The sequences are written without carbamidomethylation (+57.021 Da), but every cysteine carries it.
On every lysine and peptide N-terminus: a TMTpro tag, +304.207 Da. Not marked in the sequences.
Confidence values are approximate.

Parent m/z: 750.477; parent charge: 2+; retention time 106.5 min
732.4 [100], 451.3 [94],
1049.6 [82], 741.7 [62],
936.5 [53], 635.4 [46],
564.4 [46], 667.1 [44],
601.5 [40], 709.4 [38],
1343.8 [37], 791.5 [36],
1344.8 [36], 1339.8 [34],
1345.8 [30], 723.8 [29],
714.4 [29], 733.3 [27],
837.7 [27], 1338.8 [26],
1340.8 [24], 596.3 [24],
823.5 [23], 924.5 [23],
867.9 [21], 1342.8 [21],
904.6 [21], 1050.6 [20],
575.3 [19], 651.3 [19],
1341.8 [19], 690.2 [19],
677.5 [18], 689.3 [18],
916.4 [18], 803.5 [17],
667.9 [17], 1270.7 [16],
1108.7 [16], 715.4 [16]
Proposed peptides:
1) SGFLNLIK: high
Modifications: only the fixed ones; Formula: C58[13C]14H120N12[15N]4O17; Intensity explained: 41%; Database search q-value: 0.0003; Order not shown by the fragments: G2-F3
Peak labels:
mz,ion
451.3,y1
1049.6,b7
741.7,prec-H2O^2
936.5,b6
564.4,y2
709.4,b4
791.5,y4
596.3,b3
823.5,b5
904.6,y5
1050.6,b7 13C
677.5,y3
1108.7,y7

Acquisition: Source organism: Rattus norvegicus. Recorded for this sample: strain: Sprague Dawley; material: supraoptic nucleus (neuronal cell bodies); group: treatments mixed within TMT plex: control and 48 h water deprivation; fraction: 12. enzyme=trypsin. Spectra were recorded on Orbitrap Fusion Lumos using CID fragmentation. Low-resolution MS/MS; allow 0.5 m/z on fragment masses.